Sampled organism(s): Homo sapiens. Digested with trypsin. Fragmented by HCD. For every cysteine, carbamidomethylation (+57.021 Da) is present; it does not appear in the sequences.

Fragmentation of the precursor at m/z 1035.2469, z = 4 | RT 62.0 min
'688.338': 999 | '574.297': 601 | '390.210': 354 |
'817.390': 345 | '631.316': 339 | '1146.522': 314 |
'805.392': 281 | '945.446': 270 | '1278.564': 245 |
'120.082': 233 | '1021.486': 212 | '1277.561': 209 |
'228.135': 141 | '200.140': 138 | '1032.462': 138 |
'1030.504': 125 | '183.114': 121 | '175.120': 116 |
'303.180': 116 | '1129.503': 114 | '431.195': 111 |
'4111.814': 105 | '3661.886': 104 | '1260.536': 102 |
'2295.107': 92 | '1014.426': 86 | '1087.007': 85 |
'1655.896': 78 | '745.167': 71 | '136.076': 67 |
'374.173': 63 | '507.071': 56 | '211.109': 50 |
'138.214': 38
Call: QVYGLNFASKEEATTFSNAMLFALNIMNSQEGGPSSQR
Confidence in the match: 0.90
Modified residues: none | Chemical formula: C179H277N49O60S2 | Mass error: +0.3 ppm | Explained intensity: 87% | Protein match: Ena/VASP-like protein (EVL, Q9UI08) | Location: 86-123 | Precursor neutral mass: 4136.958 Da
Fragment annotation:
'688.338': 999 "y7" | '574.297': 601 "y5" | '390.210': 354 "y3" |
'817.390': 345 "y8" | '631.316': 339 "y6" | '1146.522': 314 "y11" |
'805.392': 281 "b7-NH3" | '945.446': 270 "y9" | '1278.564': 245 "y12 isotope" |
'120.082': 233 "imm. F" | '1021.486': 212 "b19-NH3++" | '1277.561': 209 "y12" |
'228.135': 141 "b2" | '200.140': 138 "a2" | '1032.462': 138 "y10" |
'1030.504': 125 "?" | '183.114': 121 "?" | '175.120': 116 "y1" |
'303.180': 116 "y2" | '1129.503': 114 "y11-NH3" | '431.195': 111 "b4-NH3" |
'4111.814': 105 "?" | '3661.886': 104 "?" | '1260.536': 102 "y12-NH3" |
'2295.107': 92 "?" | '1014.426': 86 "?" | '1087.007': 85 "b20-NH3++" |
'1655.896': 78 "?" | '745.167': 71 "?" | '136.076': 67 "imm. Y" |
'374.173': 63 "b3-NH3" | '507.071': 56 "?" | '211.109': 50 "b2-NH3" |
'138.214': 38 "?"